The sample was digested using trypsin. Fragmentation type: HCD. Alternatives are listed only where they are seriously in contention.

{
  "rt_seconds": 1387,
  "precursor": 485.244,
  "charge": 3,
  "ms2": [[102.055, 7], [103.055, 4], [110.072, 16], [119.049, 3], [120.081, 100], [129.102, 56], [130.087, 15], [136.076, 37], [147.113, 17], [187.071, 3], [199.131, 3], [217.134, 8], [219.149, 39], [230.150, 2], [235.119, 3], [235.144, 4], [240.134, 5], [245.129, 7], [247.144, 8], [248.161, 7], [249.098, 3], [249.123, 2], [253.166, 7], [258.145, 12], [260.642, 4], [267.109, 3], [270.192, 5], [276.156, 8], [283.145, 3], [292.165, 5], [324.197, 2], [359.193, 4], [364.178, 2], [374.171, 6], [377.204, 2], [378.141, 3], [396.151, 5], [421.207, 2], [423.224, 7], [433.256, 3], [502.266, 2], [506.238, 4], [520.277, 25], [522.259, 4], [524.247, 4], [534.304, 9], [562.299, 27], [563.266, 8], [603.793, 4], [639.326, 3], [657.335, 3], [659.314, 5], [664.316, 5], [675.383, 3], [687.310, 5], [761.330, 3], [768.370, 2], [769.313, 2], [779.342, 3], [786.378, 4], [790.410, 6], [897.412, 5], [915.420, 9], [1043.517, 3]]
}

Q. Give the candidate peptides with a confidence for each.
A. {"LRYEIDTGEETK": "99%"}

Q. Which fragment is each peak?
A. 147.113: y1; 248.161: y2; 377.204: y3; 563.266: y5; 664.316: y6; 779.342: y7; 270.192: b2; 433.256: b3; 217.134: b3++; 562.299: b4; 675.383: b5; 790.410: b6; 129.102: y1-H2O; 130.087: y1-NH3; 230.150: y2-H2O; 359.193: y3-H2O; 761.330: y7-H2O; 253.166: b2-NH3; 534.304: a4; 102.055: imm(E); 136.076: imm(Y)

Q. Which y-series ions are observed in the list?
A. y1, y2, y3, y5, y6 and y7.

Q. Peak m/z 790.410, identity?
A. m/z 790.410, ion b6, the first 6 residues (LRYEID), charge 1+.

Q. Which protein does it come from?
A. Heat shock 70 kDa protein 14 (Hspa14, Q99M31), residues 98 to 109.